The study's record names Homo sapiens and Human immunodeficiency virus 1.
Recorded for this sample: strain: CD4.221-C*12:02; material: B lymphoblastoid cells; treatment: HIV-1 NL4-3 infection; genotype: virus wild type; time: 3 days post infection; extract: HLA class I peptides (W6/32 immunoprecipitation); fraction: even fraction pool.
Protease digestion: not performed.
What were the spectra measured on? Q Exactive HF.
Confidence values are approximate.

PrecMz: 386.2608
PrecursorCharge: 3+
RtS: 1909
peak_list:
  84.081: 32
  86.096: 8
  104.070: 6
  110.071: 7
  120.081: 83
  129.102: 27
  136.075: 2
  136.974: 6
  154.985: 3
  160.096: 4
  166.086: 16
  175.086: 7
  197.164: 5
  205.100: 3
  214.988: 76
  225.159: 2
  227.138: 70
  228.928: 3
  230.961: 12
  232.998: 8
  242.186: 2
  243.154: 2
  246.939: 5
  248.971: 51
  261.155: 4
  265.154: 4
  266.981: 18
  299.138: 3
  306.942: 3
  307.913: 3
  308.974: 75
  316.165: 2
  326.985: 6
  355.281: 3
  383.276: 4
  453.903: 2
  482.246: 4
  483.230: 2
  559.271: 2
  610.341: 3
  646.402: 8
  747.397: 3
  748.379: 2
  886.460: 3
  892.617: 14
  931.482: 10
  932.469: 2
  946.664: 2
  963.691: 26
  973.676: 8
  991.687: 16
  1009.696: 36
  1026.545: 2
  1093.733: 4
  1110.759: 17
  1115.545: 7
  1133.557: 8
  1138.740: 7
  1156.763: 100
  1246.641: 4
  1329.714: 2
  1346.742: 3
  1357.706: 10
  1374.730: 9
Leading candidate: RIIKPRKVF
Probability correct: 98%
Modified residues: none
Elemental formula: C55H97N17O10
Share of listed intensity explained: 36%
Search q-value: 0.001
Source protein: 5'-3' exoribonuclease 1 (XRN1, Q8IZH2)
Position in protein: 73-81
Measured neutral mass: 1155.761 Da
Peaks accounted for: imm(K-NH3) (84.08), imm(L/I) (86.10), imm(F) (120.08), y1 (166.09), y2 (265.15), a3 (355.28), b3 (383.28), y5 (646.40), b7 (892.62), a8 (963.69), b8-H2O (973.68), b8 (991.69), precursor (1156.76)